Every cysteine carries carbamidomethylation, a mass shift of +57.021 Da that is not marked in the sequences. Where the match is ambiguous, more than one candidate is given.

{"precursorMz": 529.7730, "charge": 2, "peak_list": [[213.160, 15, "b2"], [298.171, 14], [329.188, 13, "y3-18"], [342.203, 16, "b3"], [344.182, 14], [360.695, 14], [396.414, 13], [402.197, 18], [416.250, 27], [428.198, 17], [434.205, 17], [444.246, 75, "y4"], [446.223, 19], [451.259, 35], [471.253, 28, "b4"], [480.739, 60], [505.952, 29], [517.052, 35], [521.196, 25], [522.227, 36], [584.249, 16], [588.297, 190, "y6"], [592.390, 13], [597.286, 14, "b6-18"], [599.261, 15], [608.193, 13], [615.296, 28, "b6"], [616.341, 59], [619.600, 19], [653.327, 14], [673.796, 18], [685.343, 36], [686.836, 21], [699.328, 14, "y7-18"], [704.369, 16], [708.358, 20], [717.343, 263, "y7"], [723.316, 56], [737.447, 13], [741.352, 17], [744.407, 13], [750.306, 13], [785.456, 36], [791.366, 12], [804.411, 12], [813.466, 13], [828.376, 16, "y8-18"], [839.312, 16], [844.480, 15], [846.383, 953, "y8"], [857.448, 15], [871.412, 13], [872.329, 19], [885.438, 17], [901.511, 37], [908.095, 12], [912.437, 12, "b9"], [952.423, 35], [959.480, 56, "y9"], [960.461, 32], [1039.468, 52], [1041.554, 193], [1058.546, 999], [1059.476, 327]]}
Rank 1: VIEEGSPAEK (prob. 0.99)
PTMs: none | Formula: C45H75N11O18 | Precursor error: +2.2 ppm | Backbone bonds with an ion: 6 of 9 | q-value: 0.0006 | From protein: Na(+)/H(+) exchange regulatory cofactor NHE-RF3 (Pdzk1, Q9JIL4) | Organism: Mus musculus | Observed mass: 1057.531 Da | Residues the ladder does not order: G5-S6, P7-E9

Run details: Sample origin: Mus musculus. Sample conditions: material: kidney. The proteins were cleaved with trypsin. Mass spectrometer: timsTOF Pro. Fragments with a clear isotope pattern were recalculated as singly charged ions.